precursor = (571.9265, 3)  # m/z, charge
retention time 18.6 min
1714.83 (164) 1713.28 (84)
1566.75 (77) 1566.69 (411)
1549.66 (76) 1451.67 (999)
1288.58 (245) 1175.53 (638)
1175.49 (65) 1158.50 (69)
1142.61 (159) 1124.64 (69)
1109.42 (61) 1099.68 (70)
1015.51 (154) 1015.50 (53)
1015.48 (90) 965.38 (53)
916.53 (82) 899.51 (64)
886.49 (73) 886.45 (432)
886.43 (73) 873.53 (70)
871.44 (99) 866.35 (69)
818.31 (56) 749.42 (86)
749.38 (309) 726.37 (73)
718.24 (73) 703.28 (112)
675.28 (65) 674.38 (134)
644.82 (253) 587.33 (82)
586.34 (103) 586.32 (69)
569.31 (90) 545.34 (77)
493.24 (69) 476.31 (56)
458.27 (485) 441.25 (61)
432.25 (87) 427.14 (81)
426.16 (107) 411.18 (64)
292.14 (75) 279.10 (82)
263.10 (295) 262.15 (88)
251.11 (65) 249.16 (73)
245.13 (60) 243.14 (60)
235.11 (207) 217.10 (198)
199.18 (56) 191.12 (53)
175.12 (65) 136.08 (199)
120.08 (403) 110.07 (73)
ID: FDYLC(+57.02)EHYQPVSR
Confidence: secure
Also possible: n/a
Mods: carbamidomethylation on C5 | Precursor error: -2.3 ppm | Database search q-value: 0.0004 | Precursor neutral mass: 1712.758 Da | Order taken from the database: P10-V11
Assigned peaks: 110.07 (Imm-H), 120.08 (Imm-F), 136.08 (Imm-Y), 175.12 (y1), 235.11 (a2), 245.13 (y2-NH3), 262.15 (y2), 263.10 (b2), 279.10 (internal-DY), 426.16 (b3), 427.14 (internal-C(+57.02)EH), 441.25 (y4-NH3), 458.27 (y4), 569.31 (y5-NH3), 586.34 (y5), 644.82 (y10(2+)), 886.45 (y7), 965.38 (b7), 1015.50 (y8), 1158.50 (y9-NH3), 1175.53 (y9), 1451.67 (y11), 1549.66 (y12-NH3), 1566.69 (y12)

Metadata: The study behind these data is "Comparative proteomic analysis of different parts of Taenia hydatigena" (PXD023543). Taxon: Taenia hydatigena. Protein cleavage by trypsin. The experiment used TripleTOF 5600 as its mass spectrometer.